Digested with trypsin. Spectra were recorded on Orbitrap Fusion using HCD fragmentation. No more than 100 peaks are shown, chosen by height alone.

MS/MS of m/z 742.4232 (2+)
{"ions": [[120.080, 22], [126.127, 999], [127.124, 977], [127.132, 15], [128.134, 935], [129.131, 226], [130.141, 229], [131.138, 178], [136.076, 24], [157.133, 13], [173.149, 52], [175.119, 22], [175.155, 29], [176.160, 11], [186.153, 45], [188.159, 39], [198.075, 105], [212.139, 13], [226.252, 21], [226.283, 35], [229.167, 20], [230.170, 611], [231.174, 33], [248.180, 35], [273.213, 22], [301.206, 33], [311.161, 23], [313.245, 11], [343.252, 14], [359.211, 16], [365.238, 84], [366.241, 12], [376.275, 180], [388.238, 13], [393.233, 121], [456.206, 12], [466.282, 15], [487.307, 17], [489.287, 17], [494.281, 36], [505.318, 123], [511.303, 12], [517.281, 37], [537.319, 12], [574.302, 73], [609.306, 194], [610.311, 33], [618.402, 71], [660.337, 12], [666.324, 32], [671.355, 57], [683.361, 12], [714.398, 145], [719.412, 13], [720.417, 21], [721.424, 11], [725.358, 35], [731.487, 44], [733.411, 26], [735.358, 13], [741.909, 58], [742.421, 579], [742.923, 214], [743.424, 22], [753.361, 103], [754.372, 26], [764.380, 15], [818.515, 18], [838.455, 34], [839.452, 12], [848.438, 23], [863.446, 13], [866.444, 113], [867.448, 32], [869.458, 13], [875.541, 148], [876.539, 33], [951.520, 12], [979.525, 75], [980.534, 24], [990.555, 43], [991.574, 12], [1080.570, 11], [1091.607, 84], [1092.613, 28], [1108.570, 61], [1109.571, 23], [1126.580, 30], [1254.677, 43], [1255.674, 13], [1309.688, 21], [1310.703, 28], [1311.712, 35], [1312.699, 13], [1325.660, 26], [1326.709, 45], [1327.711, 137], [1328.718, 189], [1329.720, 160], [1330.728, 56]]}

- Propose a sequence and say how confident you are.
  [TMT6plex]-ADYSSILQ[Deamidated]K[TMT6plex] (firm)

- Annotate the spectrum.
  m/z 376.28: y1
m/z 505.32: y2
m/z 618.40: y3
m/z 731.49: y4
m/z 818.52: y5
m/z 301.21: b1
m/z 666.32: b4
m/z 753.36: b5
m/z 866.44: b6
m/z 979.53: b7
m/z 1108.57: b8
m/z 487.31: y2-18
m/z 735.36: b5-18
m/z 848.44: b6-18
m/z 273.21: a1
m/z 388.24: a2
m/z 838.46: a6
m/z 1080.57: a8
m/z 733.41: prec-18^2+
m/z 742.42: prec^2+
m/z 136.08: Y immonium
m/z 230.17: whole tag
m/z 126.13: reporter ion
m/z 127.12: reporter ion
m/z 127.13: reporter ion
m/z 128.13: reporter ion
m/z 129.13: reporter ion
m/z 130.14: reporter ion
m/z 131.14: reporter ion
m/z 231.17: whole tag isotope
m/z 742.92: prec^2+ isotope
m/z 743.42: prec^2+ 2nd isotope
m/z 754.37: b5 isotope
m/z 839.45: a6 isotope
m/z 867.45: b6 isotope
m/z 980.53: b7 isotope
m/z 1109.57: b8 isotope

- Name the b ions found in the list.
  b1, b4, b5, b6, b7 and b8.